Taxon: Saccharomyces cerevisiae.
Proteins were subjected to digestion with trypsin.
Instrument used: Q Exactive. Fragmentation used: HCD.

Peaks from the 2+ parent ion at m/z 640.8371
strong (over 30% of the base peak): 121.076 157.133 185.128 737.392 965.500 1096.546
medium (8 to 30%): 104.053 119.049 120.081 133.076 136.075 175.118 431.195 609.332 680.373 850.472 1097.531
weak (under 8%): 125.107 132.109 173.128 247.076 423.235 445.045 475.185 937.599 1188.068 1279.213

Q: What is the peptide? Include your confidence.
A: AIMDLGASVTFR
Conf.: 0.99

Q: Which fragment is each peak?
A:
175.118: y1
423.235: y3
609.332: y5
680.373: y6
737.392: y7
850.472: y8
965.500: y9
1096.546: y10
185.128: b2
431.195: b4
157.133: a2
247.076: MD internal
104.053: imm M
120.081: imm F

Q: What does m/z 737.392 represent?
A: Peak at m/z 737.392, assigned y7: the last 7 residues (GASVTFR), charge 1+.

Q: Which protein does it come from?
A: DNA polymerase epsilon catalytic subunit A (POL2, P21951), residues 1437 to 1448.